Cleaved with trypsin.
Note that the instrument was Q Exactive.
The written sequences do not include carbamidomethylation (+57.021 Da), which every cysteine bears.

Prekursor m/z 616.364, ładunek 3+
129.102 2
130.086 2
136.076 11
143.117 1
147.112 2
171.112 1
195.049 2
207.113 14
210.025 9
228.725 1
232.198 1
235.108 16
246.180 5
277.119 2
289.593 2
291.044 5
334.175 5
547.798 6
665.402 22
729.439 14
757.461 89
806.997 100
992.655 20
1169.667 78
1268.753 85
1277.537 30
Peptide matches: {"YAVALVRPVSVAFEVVK": "fairly confident, 90%"}
Modified residues: none | Formula: C88H143N21O22 | Monoisotopic mass: 1846.0717 Da | Cleavages seen: 5 of 16 | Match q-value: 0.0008 | Measured neutral mass: 1846.070 Da
Annotated peaks: 147.112 (y1) | 246.180 (y2) | 665.402 (y12 2+) | 757.461 (y14 2+) | 806.997 (y15 2+) | 235.108 (b2) | 334.175 (b3) | 129.102 (y1-H2O) | 130.086 (y1-NH3) | 207.113 (a2) | 143.117 (int(AV-CO)) | 171.112 (int(AV)) | 277.119 (int(FE)) | 136.076 (imm Y)